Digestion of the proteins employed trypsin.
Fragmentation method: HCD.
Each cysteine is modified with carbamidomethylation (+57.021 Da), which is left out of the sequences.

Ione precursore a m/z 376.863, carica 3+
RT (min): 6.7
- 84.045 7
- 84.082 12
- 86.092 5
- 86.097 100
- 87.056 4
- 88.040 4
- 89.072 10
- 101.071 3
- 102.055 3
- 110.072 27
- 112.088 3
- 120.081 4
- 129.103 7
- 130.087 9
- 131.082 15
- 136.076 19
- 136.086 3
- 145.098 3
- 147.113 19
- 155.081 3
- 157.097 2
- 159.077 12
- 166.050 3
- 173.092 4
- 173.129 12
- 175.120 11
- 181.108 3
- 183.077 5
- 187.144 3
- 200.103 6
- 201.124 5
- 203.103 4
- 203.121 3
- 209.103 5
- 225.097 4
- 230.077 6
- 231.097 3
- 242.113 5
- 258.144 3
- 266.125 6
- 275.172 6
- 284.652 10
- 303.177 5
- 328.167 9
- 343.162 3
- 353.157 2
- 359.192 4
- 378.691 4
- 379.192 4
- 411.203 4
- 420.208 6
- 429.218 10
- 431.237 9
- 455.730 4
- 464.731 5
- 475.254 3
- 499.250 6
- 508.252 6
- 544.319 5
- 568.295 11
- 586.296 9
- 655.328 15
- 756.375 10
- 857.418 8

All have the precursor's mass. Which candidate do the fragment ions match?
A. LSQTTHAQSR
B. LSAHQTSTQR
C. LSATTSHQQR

Answer: C

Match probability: 99%
Annotated peaks:
ion	m/z
y1	175.120
y2	303.177
y3	431.237
y4	568.295
y4++	284.652
y5	655.328
y5++	328.167
y6	756.375
y6++	378.691
y7	857.418
y7++	429.218
y8++	464.731
y9++	508.252
b2	201.124
y7-H2O++	420.208
y8-H2O++	455.730
y9-H2O++	499.250
a2	173.129
int(SA-CO)	131.082
int(AT-CO)	145.098
int(AT-H2O)	155.081
int(SA)	159.077
int(AT)	173.092
int(TT)	203.103
int(SH)	225.097
int(HQ)	266.125
int(SHQ)	353.157
immonium Q-NH3	84.045
immonium L/I	86.097
immonium Q	101.071
immonium H	110.072
immonium R-NH3	112.088